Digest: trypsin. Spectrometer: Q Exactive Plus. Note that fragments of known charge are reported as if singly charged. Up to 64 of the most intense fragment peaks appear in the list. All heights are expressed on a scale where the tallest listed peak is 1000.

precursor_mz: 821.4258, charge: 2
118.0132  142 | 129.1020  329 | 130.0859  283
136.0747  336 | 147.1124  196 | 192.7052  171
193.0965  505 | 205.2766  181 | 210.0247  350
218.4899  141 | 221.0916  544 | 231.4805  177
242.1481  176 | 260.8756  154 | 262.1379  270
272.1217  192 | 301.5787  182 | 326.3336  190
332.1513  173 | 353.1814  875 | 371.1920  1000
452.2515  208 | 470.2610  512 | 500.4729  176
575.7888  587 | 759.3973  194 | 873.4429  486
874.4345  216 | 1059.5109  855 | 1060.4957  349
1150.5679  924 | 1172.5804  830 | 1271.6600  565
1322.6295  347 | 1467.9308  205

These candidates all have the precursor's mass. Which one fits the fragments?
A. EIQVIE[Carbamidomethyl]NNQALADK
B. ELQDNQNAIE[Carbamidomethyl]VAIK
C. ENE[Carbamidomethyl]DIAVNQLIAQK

Answer: A, EIQVIE[Carbamidomethyl]NNQALADK. Matching the b and y ions to the spectrum gives 9 for A, 3 for B and 1 for C.

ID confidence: fairly confident, 90%
Peaks accounted for:
y1-H2O 129.1020
y1-NH3 130.0859
y1 147.1124
int(IQ) 242.1481
y2 262.1379
b3-H2O 353.1814
b3 371.1920
b4-H2O 452.2515
b4 470.2610
y7 759.3973
y8 873.4429
y9 1059.5109
y10 1172.5804
y11 1271.6600